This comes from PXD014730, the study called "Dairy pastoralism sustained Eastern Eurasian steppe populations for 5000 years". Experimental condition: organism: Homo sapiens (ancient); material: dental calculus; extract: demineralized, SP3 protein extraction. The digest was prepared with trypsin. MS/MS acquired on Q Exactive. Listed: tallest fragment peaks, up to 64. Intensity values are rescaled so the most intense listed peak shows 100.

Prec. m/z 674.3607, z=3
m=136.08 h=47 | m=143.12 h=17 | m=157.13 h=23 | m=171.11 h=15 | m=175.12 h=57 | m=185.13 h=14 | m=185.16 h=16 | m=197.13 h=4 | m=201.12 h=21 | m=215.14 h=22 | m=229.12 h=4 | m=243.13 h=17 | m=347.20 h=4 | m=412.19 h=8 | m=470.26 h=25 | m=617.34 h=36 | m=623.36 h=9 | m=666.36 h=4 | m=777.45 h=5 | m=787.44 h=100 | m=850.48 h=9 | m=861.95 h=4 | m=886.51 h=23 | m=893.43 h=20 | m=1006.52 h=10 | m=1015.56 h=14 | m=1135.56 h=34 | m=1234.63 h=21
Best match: LKSDSAFSGIEVIGGNVATR
Estimated probability: 0.90
Other candidates: none found
Mods: none
Elemental formula: C87H145N25O30
Monoisotopic mass: 2020.0589 Da
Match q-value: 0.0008
Neutral mass: 2020.060 Da
Peak assignments: 175.12 y1, 347.20 y3, 617.34 y6, 787.44 y8, 886.51 y9, 1015.56 y10, 893.43 b9, 1006.52 b10, 1135.56 b11, 1234.63 b12, 143.12 int. GI-CO, 171.11 int. GI, 201.12 int. EV-CO, 215.14 int. IE-CO, 229.12 int. EV, 243.13 int. IE